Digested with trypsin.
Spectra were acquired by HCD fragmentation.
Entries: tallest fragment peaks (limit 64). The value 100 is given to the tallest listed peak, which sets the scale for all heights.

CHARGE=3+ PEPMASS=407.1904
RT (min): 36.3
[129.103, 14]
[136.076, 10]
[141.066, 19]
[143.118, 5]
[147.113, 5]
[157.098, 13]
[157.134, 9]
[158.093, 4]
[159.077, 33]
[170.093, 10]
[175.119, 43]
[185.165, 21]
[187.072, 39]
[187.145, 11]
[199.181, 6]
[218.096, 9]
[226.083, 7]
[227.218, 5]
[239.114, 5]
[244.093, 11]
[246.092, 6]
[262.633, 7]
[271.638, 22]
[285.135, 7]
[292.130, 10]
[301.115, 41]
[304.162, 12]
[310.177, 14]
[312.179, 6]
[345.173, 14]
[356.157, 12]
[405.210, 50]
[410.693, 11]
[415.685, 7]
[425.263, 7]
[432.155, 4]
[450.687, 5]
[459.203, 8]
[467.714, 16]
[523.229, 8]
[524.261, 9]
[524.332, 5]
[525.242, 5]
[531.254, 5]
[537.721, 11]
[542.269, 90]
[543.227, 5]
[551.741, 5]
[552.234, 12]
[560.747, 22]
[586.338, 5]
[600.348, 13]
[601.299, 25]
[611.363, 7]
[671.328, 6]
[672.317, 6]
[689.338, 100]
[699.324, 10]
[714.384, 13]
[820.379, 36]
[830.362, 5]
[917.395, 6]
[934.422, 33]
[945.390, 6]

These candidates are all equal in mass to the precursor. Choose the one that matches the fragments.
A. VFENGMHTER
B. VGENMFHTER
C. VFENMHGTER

It is B, VGENMFHTER. Counting the matched b and y ions gives 7 for A, 14 for B and 5 for C.

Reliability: confident, 99%
Ion assignments:
a2	129.103
b2	157.098
y1-NH3	158.093
internal GE-CO	159.077
y1	175.119
internal GE	187.072
internal NM-CO	218.096
internal EN-H2O	226.083
internal HT	239.114
internal EN	244.093
internal NM	246.092
y4-H2O^2	262.633
y4^2	271.638
internal FH	285.135
internal GEN	301.115
y2	304.162
y5^2	345.173
y3	405.210
y6^2	410.693
internal GENM	432.155
y7-NH3^2	459.203
y7^2	467.714
b9^2	523.229
y4-H2O	524.261
y4-NH3	525.242
y4	542.269
y9-H2O^2	551.741
y9-NH3^2	552.234
y9^2	560.747
y5-H2O	671.328
y5-NH3	672.317
y5	689.338
y6	820.379
y7-NH3	917.395
y7	934.422